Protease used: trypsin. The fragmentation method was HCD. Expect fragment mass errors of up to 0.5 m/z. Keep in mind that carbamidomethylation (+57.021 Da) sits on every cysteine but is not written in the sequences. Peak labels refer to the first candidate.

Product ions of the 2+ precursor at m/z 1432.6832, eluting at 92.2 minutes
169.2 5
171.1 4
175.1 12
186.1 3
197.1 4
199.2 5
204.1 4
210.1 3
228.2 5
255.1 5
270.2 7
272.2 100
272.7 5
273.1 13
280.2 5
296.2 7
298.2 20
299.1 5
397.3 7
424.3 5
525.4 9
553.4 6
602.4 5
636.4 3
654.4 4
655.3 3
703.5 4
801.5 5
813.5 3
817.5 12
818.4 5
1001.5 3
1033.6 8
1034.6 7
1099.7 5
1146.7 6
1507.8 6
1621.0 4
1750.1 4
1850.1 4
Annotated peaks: y2 at 272.2 | b3 at 298.2 | y1 at 175.1 | y7 at 817.5 | b5 at 525.4 | y9 at 1033.6 | b4 at 397.3 | a3 at 270.2 | y10 at 1146.7 | b7 at 801.5 | y2-17 at 255.1 | y7 M+1 at 818.4 | b3-18 at 280.2 | b10-17 at 1099.7 | y5 at 602.4 | b2 at 199.2 | b6 at 654.4 | a2 at 171.1 | b6-18 at 636.4
Best hit: TPVVQEFESVELSCIITDSQTNDPR, firm
Modified residues: only the fixed ones; Formula: C121H194N32O46S; Calculated monoisotopic mass: 2863.3546 Da; Precursor mass error: -0.9 ppm; Backbone bonds with an ion: 12 of 24; Measured neutral mass: 2863.352 Da